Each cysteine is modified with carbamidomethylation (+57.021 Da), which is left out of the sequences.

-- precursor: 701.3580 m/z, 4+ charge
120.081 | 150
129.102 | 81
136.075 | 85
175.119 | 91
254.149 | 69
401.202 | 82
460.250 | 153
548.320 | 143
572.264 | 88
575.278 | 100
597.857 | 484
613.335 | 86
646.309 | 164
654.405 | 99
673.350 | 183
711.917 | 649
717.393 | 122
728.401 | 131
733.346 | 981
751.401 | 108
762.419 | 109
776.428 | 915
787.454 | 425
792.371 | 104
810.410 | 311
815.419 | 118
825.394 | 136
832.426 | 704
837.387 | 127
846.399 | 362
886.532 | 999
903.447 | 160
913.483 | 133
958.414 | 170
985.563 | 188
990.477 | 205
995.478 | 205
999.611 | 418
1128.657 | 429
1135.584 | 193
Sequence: LLFHRPLFAVLDECTSAVSADGEVR
Assignment confidence: confident
Runners-up: none close
Mods: only the fixed ones; Chemical formula: C124H196N34O38S; Theoretical neutral mass: 2801.4170 Da; Intensity explained: 51%; Source protein: ABC transporter domain-containing protein (PPAR00522_LOCUS1619, A0A7S0UKE2); Position in protein: 645-669; Residues whose order the peaks leave open: L1-F3, H4-A9, C14-T15, G22-V24
Fragment ions:
120.08,imm F
175.12,y1+
460.25,y4+
548.32,b9++
575.28,y5+
597.86,b10++
646.31,y6+
654.41,b11++
711.92,b12++
733.35,y7+
776.43,b13++
810.41,y22+++
832.43,y8+
903.45,y9+
990.48,y10+

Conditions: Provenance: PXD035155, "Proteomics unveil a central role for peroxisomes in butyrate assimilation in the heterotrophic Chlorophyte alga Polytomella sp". Origin (species): Polytomella sp. SAG 198.80. Experimental condition: strain: SAG 198.80; material: cells; medium: HBP medium with butyrate (1 gC/L); time: exponential growth phase. The enzyme used for digestion was trypsin. Note that the instrument was Q Exactive HF.